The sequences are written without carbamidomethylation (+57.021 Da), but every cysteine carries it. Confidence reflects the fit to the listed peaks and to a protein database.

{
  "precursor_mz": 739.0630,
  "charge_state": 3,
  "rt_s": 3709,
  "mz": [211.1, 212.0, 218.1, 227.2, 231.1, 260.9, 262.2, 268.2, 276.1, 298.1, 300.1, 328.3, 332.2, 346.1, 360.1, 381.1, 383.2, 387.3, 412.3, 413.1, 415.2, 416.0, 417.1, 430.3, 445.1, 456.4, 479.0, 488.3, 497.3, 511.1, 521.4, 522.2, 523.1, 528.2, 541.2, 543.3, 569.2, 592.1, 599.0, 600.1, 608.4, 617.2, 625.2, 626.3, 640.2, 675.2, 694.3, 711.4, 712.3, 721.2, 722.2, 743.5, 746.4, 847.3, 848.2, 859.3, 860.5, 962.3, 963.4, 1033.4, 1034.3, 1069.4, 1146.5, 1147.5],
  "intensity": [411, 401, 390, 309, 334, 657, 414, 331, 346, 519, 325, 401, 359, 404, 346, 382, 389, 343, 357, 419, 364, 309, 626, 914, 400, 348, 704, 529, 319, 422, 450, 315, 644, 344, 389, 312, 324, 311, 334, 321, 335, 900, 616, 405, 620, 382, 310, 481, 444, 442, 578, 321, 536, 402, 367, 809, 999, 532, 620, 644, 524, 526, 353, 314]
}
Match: IAIM(+15.99)PGIFPIIADTEEAAQAK
Reliability: 0.99
Elemental formula: C100H163N23O31S
Monoisotopic mass: 2214.1606 Da
Error: +3.0 ppm
Intensity explained: 29%
Backbone bonds with an ion: 13 of 20
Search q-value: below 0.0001
Measured neutral mass: 2214.167 Da
Residues whose order the peaks leave open: I1-I3, P5-F8, P9-I10, A20-K21
Assignments: y2+ at 218.1, b3+ at 298.1, y3+ at 346.1, y4+ at 417.1, b4+ at 445.1, y5+ at 488.3, y6+ at 617.2, y7+ at 746.4, y8+ at 847.3, b8+ at 859.3, y9+ at 962.3, y10+ at 1033.4, y10+ M+1 at 1034.3, b10+ at 1069.4, y11+ at 1146.5, y11+ M+1 at 1147.5

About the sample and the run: Sample from Bacillus subtilis subsp. subtilis NCIB 3610 = ATCC 6051 = DSM 10. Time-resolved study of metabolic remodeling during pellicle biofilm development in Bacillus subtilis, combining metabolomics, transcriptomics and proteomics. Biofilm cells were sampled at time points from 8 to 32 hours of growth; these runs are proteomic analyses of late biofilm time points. Conditions of this sample: strain: NCIB 3610; material: pellicle biofilm cells; time: 32 h. The protein sample was treated with trypsin for digestion. The fragments were produced by HCD. Expect fragment mass errors of up to 0.5 m/z.